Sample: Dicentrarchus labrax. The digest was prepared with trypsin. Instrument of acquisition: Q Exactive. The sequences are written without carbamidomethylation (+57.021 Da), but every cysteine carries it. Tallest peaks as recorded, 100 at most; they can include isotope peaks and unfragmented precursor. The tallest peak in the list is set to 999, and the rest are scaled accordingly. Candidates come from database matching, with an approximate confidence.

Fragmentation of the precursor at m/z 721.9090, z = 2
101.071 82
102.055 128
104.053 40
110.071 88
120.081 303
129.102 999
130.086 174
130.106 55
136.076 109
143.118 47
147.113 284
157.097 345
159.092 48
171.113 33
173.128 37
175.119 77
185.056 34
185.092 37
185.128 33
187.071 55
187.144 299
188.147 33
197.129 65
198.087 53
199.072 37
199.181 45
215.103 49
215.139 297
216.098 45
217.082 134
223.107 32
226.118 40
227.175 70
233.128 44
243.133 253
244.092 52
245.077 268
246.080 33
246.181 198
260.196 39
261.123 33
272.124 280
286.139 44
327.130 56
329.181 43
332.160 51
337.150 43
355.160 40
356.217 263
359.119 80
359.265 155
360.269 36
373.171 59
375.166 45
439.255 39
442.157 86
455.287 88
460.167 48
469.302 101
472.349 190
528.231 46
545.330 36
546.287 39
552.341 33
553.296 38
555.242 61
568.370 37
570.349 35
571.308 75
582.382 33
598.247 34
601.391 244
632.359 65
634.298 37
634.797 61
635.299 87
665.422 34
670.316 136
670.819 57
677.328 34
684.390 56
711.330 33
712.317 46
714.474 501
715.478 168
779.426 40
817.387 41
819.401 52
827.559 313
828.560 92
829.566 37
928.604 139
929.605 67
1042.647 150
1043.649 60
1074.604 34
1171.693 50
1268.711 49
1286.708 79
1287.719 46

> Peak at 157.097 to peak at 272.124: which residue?
Between the peaks lies a gap of 115.027, matching aspartate (D), for which the residue mass is 115.027.

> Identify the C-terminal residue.
It is lysine (K).

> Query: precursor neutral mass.
Subtract 1.00728 from the m/z and multiply the result by 2: 1441.803 Da.

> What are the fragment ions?
147.11 y1, 246.18 y2, 359.27 y3, 472.35 y4, 601.39 y5, 714.47 y6, 827.56 y7, 928.60 y8, 1042.65 y9, 1171.69 y10, 1286.71 y11, 157.10 b2, 272.12 b3, 130.09 y1-NH3, 1268.71 y11-H2O, 684.39 y12-H2O++, 598.25 b6-H2O, 711.33 b7-H2O, 712.32 b7-NH3, 129.10 a2, 187.14 int. TI-CO, 197.13 int. TI-H2O, 198.09 int. NT-H2O, 199.18 int. II-CO, 215.10 int. VD, 215.14 int. TI, 216.10 int. NT, 217.08 int. DE-CO, 227.18 int. II, 243.13 int. IE, 244.09 int. EN, 245.08 int. DE, 329.18 int. NTI, 356.22 int. IIE, 359.12 int. DEN, 455.29 int. EILV, 460.17 int. DENT, 469.30 int. IIEI, 102.06 immonium E, 130.11 a2 isotope, 188.15 int. TI-CO isotope, 246.08 int. DE isotope, 360.27 y3 isotope, 715.48 y6 isotope, 828.56 y7 isotope, 829.57 y7 2nd isotope, 929.61 y8 isotope, 1043.65 y9 isotope, 1287.72 y11 isotope

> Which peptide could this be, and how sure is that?
GVDENTIIEILVK (confident)

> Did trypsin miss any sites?
None.

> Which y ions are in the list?
y1, y2, y3, y4, y5, y6, y7, y8, y9, y10 and y11.

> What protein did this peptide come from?
Annexin (anxa1a, A0A8C4DW00), residues 58 to 70.

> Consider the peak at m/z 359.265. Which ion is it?
The peak at m/z 359.265 is the ion y3, which here means the last 3 residues (LVK), charge 1+.